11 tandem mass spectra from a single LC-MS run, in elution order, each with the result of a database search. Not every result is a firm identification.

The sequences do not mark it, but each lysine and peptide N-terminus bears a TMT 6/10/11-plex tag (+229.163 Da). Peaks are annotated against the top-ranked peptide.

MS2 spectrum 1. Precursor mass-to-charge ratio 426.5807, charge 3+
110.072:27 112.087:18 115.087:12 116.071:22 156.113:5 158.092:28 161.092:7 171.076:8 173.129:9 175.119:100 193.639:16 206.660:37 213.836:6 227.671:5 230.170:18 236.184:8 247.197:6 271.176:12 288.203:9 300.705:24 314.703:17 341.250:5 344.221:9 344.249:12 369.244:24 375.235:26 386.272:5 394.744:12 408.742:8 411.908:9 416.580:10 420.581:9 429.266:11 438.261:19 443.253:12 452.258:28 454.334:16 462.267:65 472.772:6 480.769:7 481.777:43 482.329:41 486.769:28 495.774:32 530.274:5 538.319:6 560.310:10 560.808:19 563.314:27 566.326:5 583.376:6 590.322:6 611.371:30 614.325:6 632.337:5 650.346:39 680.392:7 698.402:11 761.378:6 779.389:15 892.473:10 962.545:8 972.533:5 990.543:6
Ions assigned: immonium R-NH3 at 112.087; y1-NH3 at 158.092; y1 at 175.119; b1++ at 193.639; whole tag at 230.170; y2-NH3 at 271.176; y2 at 288.203; b3++ at 314.703; y3 at 375.235; b1 at 386.272; b5++ at 408.742; p-H2O+++ at 420.581; b6-H2O++ at 443.253; b6++ at 452.258; y4 at 462.267; b2-NH3 at 482.329; b7-H2O++ at 486.769; b7++ at 495.774; y5 at 563.314; b3-NH3 at 611.371; y6-H2O at 632.337; y6 at 650.346; b4-NH3 at 698.402; y7-H2O at 761.378; y7 at 779.389; y8 at 892.473; a7 at 962.545; b7-H2O at 972.533; b7 at 990.543
Putative peptide: RIESTSSLR, probability 99%
Elemental formula: C50[13C]4H97N16[15N]O18; Calculated mass: 1276.7302 Da; Protein: Titin (TTN, A0A5F5PKC5); Protein positions: 4350-4358

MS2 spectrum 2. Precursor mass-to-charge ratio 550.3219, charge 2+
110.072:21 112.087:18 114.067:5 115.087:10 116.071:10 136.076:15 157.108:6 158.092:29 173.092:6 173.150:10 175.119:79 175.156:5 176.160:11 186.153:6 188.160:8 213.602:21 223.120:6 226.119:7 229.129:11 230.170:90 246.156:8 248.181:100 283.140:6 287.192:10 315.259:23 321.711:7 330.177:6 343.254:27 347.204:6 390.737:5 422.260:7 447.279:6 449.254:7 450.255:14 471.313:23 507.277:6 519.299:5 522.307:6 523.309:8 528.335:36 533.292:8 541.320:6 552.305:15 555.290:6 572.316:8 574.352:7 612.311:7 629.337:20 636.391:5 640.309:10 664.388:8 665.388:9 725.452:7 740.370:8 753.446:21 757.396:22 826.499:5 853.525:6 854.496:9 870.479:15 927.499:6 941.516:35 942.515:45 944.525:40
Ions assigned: immonium R-NH3 at 112.087; y1-H2O at 157.108; y1-NH3 at 158.092; y1 at 175.119; int. GAP at 226.119; y2-NH3 at 229.129; whole tag at 230.170; y2 at 246.156; b3 at 471.313; b4 at 528.335; p-H2O++ at 541.320; y6-NH3 at 555.290; y6 at 572.316; y7-NH3 at 612.311; y7 at 629.337; a8 at 826.499; b8 at 854.496
Putative peptide: AAVGAPSAAR, probability 90%
Elemental formula: C44[13C]4H83N14[15N]O14; Calculated mass: 1098.6348 Da; Protein: Latent transforming growth factor beta binding protein 3 (LTBP3, A0A9L0S9L3); Protein positions: 1127-1136

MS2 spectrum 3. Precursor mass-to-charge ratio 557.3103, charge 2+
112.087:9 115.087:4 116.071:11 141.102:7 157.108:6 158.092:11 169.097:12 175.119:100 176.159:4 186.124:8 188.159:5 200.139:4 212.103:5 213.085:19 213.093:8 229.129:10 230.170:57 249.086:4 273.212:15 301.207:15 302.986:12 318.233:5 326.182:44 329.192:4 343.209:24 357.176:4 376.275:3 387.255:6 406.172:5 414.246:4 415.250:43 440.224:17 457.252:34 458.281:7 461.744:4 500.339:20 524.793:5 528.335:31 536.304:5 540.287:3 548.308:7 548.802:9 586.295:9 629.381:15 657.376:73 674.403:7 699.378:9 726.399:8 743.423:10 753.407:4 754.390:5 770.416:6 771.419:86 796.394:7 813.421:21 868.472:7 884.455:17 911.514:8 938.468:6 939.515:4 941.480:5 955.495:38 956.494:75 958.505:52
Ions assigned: immonium R-NH3 at 112.087; int. PA-CO at 141.102; y1-H2O at 157.108; y1-NH3 at 158.092; int. PA at 169.097; y1 at 175.119; int. NP at 212.103; y4++ at 229.129; whole tag at 230.170; a1 at 273.212; b1 at 301.207; y3-NH3 at 326.182; y3 at 343.209; int. NLE at 357.176; a2 at 387.255; b2 at 415.250; y4-NH3 at 440.224; y4 at 457.252; a3 at 500.339; b3 at 528.335; p-H2O++ at 548.308; p-NH3++ at 548.802; y5 at 586.295; a4 at 629.381; b4 at 657.376; y6 at 699.378; a5 at 743.423; b5-H2O at 753.407; b5-NH3 at 754.390; b5 at 771.419; y7-NH3 at 796.394; y7 at 813.421; b6 at 868.472; a7 at 911.514; b7 at 939.515
Putative peptide: ANLENPAR, probability 99%
Elemental formula: C44[13C]4H81N14[15N]O15; Calculated mass: 1112.6141 Da

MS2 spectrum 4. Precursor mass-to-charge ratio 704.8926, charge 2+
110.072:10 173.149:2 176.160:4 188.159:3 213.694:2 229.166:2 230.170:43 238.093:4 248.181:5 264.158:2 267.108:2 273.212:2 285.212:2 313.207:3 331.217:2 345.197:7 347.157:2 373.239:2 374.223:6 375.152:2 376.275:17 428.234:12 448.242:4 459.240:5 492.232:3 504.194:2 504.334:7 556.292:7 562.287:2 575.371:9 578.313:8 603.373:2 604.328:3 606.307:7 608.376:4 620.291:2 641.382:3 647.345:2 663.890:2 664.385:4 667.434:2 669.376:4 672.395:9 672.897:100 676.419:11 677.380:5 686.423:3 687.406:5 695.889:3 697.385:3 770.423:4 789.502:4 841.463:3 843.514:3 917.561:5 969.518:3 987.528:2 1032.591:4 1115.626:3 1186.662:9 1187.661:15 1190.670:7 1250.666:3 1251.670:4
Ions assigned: whole tag at 230.170; y1 at 376.275; b2-CH4SO at 428.234; b2 at 492.232; y2 at 504.334; b3-CH4SO at 556.292; y3 at 575.371; b3 at 620.291; b4-CH4SO at 669.376; p-CH4SO++ at 672.897; y4 at 676.419; p-H2O++ at 695.889; b5-CH4SO at 770.423; y5 at 789.502; b6-CH4SO at 841.463; y6 at 917.561; b7-CH4SO at 969.518; y7 at 1032.591
Putative peptide: M(+15.99)DQITAQK, probability 90%
Elemental formula: C54[13C]8H107N13[15N]2O19S; Calculated mass: 1407.7797 Da; Protein: Synaptopodin-2 (SYNPO2, F6QCJ5); Protein positions: 502-509

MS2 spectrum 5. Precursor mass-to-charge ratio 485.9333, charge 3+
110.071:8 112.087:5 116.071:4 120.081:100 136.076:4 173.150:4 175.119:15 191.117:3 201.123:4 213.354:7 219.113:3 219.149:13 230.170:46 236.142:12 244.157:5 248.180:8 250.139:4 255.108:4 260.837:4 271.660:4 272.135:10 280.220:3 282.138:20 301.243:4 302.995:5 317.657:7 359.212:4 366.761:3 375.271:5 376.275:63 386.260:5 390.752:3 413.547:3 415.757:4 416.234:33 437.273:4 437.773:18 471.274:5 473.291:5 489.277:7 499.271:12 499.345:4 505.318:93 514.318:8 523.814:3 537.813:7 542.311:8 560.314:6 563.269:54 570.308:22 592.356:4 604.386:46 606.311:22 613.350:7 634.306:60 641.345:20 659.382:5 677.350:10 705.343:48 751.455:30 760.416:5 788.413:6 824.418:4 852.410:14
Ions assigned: immonium F at 120.081; int. AF-CO at 191.117; int. AF at 219.113; whole tag at 230.170; y2-H2O++ at 244.157; b1 at 359.212; y1 at 376.275; b2 at 416.234; b3-CH4SO at 499.271; y2 at 505.318; b3 at 563.269; b4-CH4SO at 570.308; y3 at 604.386; a4 at 606.311; b4 at 634.306; b5-CH4SO at 641.345; a5 at 677.350; b5 at 705.343; y4 at 751.455; b6-CH4SO at 788.413; a6 at 824.418; b6 at 852.410
Putative peptide: EGM(+15.99)AAFVEK, probability 99%
Elemental formula: C59[13C]8H108N12[15N]2O19S; Calculated mass: 1454.7845 Da; Protein: Enoyl-CoA hydratase, mitochondrial (ECHS1, F6QV70); Protein positions: 266-274

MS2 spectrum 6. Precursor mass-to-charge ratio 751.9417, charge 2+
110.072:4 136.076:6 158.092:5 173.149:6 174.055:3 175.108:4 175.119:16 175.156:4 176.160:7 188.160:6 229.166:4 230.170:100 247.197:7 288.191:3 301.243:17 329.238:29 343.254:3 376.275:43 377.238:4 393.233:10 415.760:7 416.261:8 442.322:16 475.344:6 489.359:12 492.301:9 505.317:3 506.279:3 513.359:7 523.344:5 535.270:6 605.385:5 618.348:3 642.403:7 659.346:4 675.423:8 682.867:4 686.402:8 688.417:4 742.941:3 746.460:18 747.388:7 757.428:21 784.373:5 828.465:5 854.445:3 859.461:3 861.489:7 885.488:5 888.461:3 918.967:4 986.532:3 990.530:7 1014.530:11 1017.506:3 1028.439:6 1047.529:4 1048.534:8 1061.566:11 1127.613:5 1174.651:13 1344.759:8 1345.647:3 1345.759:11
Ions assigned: whole tag at 230.170; a1 at 301.243; b1 at 329.238; y1 at 376.275; b2 at 442.322; y2 at 489.359; b3 at 513.359; b4 at 642.403; y4 at 675.423; p-H2O++ at 742.941; y5 at 746.460; b5 at 757.428; b6 at 828.465; y6 at 861.489; b7 at 885.488; a8 at 986.532; y7 at 990.530; b8 at 1014.530; y8 at 1061.566; b9 at 1127.613; y9 at 1174.651
Putative peptide: VLAEDAGEIK, probability 99%
Elemental formula: C61[13C]8H117N13[15N]2O21; Calculated mass: 1501.8758 Da; Protein: Obscurin (OBSCN, A0A9L0SKN7); Protein positions: 2499-2508

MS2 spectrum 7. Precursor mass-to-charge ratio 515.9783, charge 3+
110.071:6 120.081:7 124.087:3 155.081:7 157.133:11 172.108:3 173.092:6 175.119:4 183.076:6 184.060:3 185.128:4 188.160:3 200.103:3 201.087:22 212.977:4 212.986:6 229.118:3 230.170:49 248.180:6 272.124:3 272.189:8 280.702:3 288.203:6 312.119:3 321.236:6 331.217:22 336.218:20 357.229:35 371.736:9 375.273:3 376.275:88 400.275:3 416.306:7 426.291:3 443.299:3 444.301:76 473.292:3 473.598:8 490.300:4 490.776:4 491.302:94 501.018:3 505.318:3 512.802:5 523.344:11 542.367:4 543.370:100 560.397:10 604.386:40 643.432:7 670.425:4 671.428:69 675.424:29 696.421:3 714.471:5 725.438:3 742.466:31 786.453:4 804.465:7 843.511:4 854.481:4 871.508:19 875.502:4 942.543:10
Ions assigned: int. AL-CO at 157.133; int. QA-CO at 172.108; int. AE-CO at 173.092; int. AE-H2O at 183.076; int. AL at 185.128; int. QA at 200.103; int. AE at 201.087; int. LD at 229.118; whole tag at 230.170; int. AEA at 272.124; b1 at 331.217; y1 at 376.275; a2 at 416.306; b2-H2O at 426.291; b2 at 444.301; y2-H2O at 473.292; y2 at 491.302; b3 at 543.370; y3 at 604.386; a4 at 643.432; b4 at 671.428; y4 at 675.424; a5 at 714.471; b5-NH3 at 725.438; b5 at 742.466; y5-H2O at 786.453; y5 at 804.465; a6 at 843.511; b6-NH3 at 854.481; b6 at 871.508; y6 at 875.502; b7 at 942.543
Putative peptide: TLVQAEALDK, probability 99%
Elemental formula: C63[13C]8H122N14[15N]2O21; Calculated mass: 1544.9180 Da; Protein: Adenylate kinase 4 (AK4, A0A3Q2LTD9); Protein positions: 214-223

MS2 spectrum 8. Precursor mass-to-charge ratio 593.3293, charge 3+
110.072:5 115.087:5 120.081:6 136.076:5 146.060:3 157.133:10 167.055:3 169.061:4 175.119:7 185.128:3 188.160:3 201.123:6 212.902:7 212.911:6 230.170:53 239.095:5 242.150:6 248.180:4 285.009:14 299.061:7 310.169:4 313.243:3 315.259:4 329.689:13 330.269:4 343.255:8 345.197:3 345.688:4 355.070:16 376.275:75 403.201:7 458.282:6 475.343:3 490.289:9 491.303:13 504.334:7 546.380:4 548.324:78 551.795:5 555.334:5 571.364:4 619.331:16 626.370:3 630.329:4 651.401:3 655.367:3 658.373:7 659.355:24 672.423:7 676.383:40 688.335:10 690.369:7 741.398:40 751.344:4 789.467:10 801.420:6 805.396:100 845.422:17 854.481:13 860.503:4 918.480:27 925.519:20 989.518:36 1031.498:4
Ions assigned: int. IA-CO at 157.133; int. IA at 185.128; whole tag at 230.170; int. IQ at 242.150; a1 at 315.259; y4-H2O++ at 329.689; b1 at 343.255; y1 at 376.275; b2 at 490.289; y2 at 491.303; y3 at 548.324; b3-CH4SO at 555.334; b3 at 619.331; b4-CH4SO at 626.370; y4-H2O at 658.373; y4-NH3 at 659.355; y4 at 676.383; b4 at 690.369; b5-CH4SO at 741.398; y5 at 789.467; b5 at 805.396; b6-CH4SO at 854.481; y6 at 860.503; b6 at 918.480; b7-CH4SO at 925.519; b7 at 989.518
Putative peptide: LM(+15.99)EADIAIQGDK, probability 99%
Elemental formula: C71[13C]8H134N16[15N]2O25S; Calculated mass: 1776.9697 Da; Protein: Spectrin beta chain (SPTB, A0A3Q2HTV6); Protein positions: 572-583

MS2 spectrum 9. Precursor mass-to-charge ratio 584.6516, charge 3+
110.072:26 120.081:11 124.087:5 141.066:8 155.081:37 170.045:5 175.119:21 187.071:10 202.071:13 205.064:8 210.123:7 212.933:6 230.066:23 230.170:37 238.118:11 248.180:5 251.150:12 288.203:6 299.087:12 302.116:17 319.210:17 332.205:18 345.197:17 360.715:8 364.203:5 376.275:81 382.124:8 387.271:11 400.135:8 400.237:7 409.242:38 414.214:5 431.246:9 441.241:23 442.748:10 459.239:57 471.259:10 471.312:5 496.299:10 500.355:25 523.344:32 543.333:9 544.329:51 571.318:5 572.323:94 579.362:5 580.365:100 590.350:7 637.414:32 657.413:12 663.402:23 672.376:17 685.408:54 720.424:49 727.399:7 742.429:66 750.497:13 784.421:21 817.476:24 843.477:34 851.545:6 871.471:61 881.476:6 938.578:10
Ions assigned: immonium H at 110.072; y1 at 175.119; whole tag at 230.170; y4 at 496.299; b3 at 543.333; b4 at 672.376
Putative peptide: ELAELEENVHLAR, probability 55%; alternatively none of these, probability 45%

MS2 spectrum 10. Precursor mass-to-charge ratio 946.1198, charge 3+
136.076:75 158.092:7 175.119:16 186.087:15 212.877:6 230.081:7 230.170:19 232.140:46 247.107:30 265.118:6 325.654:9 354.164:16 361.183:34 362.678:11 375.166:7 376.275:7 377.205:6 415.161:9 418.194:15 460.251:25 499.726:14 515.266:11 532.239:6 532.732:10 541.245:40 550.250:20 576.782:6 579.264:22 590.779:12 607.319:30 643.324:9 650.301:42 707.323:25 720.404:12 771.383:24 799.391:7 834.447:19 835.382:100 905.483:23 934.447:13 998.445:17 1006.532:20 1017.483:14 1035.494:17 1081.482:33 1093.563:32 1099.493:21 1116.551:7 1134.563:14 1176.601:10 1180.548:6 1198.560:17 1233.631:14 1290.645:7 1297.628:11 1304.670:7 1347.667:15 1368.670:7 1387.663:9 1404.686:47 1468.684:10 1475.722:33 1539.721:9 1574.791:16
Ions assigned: immonium Y at 136.076; y1-NH3 at 158.092; y1 at 175.119; int. GQ at 186.087; whole tag at 230.170; y2 at 232.140; int. YT-H2O at 247.107; int. YT at 265.118; y3 at 361.183; b1 at 377.205; y4 at 460.251; b3-CH4SO at 515.266; b3 at 579.264; y5 at 607.319; b5-CH4SO at 643.324; b4 at 650.301; b5 at 707.323; y6 at 720.404; b6-CH4SO at 771.383; y7 at 834.447; b6 at 835.382; y8 at 905.483; b7-CH4SO at 934.447; b7 at 998.445; y9 at 1006.532; b8-CH4SO at 1035.494; b8-H2O at 1081.482; y10 at 1093.563; b8 at 1099.493; b9-CH4SO at 1134.563; y11-CH4SO at 1176.601; b9-H2O at 1180.548; b9 at 1198.560; b10-CH4SO at 1233.631; y12-CH4SO at 1290.645; b10 at 1297.628; b11-CH4SO at 1304.670; y13-CH4SO at 1347.667; b11 at 1368.670; y14-CH4SO at 1404.686; y14 at 1468.684; y15-CH4SO at 1475.722; y15 at 1539.721; y16-CH4SO at 1574.791
Putative peptide: M(+15.99)SDAGQYTVVAGGNM(+15.99)STANLFVEGR, probability 99%
Elemental formula: C116[13C]4H191N32[15N]O42S2; Calculated mass: 2835.3370 Da; Protein: Titin (TTN, A0A5F5PKC5); Protein positions: 2980-3004

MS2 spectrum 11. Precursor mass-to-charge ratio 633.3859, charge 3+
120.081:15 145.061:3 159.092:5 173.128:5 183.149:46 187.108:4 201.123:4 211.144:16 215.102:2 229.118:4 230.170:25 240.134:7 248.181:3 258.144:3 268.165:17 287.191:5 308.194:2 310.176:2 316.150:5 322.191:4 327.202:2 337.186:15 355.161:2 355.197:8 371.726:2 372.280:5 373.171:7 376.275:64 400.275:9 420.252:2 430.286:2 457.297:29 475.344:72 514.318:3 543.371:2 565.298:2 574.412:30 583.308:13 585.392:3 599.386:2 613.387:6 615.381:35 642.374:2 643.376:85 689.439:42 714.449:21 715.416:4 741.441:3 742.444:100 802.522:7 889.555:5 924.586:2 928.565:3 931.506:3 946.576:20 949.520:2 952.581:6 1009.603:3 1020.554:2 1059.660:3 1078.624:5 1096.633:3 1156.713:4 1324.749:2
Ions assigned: int. GS at 145.061; immonium W at 159.092; int. SL-CO at 173.128; int. PI-CO at 183.149; int. DV-CO at 187.108; int. SL at 201.123; int. PI at 211.144; int. DV at 215.102; int. LD at 229.118; whole tag at 230.170; int. IGS-H2O at 240.134; int. IGS at 258.144; int. PIG at 268.165; b1 at 287.191; int. SLD at 316.150; int. PIGS at 355.197; a2 at 372.280; int. GSLD at 373.171; y1 at 376.275; b2 at 400.275; b3 at 457.297; y2 at 475.344; y3 at 574.412; int. PIGSLD at 583.308; a4 at 615.381; b4 at 643.376; y4 at 689.439; a5 at 714.449; b5 at 742.444; y5 at 802.522; y6 at 889.555; a7 at 924.586; y7-H2O at 928.565; y7 at 946.576; b7 at 952.581; b8 at 1009.603; y8 at 1059.660; b9-H2O at 1078.624; b9 at 1096.633; y9 at 1156.713; b11 at 1324.749
Putative peptide: GIGWVPIGSLDVVK, probability 99%
Elemental formula: C84[13C]8H150N18[15N]2O22; Calculated mass: 1897.1443 Da; Protein: Nebulin (NEB, F6U1P4)

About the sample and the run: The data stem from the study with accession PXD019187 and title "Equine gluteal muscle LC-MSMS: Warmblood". Source organism: Equus caballus. Sample conditions: strain: Warmblood; material: gluteus medius muscle; mixed groups: myofibrillar myopathy and control horses in one TMT10 set; extract: RIPA buffer protein extract, tryptic peptides. The peptides result from digestion with trypsin. Data were collected on Q Exactive HF.